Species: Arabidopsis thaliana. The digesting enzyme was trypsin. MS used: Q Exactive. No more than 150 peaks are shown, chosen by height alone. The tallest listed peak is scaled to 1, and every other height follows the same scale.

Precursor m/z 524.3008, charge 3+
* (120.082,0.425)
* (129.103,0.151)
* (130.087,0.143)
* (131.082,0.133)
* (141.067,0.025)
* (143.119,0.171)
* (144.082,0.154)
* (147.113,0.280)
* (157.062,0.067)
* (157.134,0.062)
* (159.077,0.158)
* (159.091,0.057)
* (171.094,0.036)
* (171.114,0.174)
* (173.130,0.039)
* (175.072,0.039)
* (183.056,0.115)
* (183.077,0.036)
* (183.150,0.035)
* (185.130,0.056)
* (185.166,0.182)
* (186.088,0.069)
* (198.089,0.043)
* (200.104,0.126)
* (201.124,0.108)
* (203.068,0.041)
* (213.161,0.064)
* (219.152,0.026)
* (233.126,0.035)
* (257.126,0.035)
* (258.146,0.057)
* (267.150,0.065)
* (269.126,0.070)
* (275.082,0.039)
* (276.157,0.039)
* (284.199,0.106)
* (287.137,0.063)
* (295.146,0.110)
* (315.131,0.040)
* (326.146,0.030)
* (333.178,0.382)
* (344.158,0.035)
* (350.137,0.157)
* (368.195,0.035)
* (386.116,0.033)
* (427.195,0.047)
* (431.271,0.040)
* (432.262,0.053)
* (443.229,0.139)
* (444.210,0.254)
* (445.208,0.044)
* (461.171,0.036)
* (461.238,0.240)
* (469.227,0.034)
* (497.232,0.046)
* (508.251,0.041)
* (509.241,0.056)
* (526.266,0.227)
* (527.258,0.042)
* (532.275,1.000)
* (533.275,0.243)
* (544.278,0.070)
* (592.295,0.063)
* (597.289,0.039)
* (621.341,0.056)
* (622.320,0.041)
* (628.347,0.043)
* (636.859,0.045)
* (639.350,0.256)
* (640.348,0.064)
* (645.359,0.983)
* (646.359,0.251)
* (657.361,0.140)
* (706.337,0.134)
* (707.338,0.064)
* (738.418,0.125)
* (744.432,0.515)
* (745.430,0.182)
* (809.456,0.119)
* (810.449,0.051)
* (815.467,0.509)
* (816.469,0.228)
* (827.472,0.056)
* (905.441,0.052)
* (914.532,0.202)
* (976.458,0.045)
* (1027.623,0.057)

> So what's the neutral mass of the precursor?
Result 1569.881 Da; calc: (m/z − 1.00728) × 3.

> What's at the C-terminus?
Lysine, K.

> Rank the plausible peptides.
GTGQTVIVAVLAQGEK (0.99)

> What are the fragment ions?
532.275: y(5)
645.359: y(6)
744.432: y(7)
815.467: y(8)
333.178: y(3)
147.113: y(1)
639.350: b(7)-H2O
444.210: y(4)-NH3
646.359: y(6) isotope
533.275: y(5) isotope
461.238: y(4)
816.469: y(8) isotope
526.266: b(6)-H2O
914.532: y(9)
745.430: y(7) isotope
185.166: VI-CO internal
171.114: VA internal
143.119: VA-CO internal
159.077: b(2)
129.103: y(1)-H2O
130.087: y(1)-NH3
657.361: b(7)
443.229: y(4)-H2O
131.082: a(2)
200.104: AQ internal
738.418: b(8)-H2O
809.456: b(9)-H2O
201.124: TV internal
284.199: IVA internal
544.278: b(6)
269.126: TGQ-H2O internal
186.088: GQ internal
640.348: b(7)-H2O isotope
213.161: VI internal
287.137: TGQ internal
157.134: LA-CO internal
258.146: y(2)-H2O
1027.623: y(10)
185.130: LA internal
827.472: b(9)
810.449: b(9)-NH3
427.195: b(5)-H2O
198.089: b(3)-H2O
315.131: QGE internal
173.130: TV-CO internal
276.157: y(2)
344.158: b(4)
257.126: AQG internal
326.146: b(4)-H2O
141.067: b(2)-H2O

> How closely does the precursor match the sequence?
Since the calculated m/z is 524.2982, the error works out to +5.1 ppm.

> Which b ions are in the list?
b2, b4, b6, b7 and b9.

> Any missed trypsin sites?
None were missed.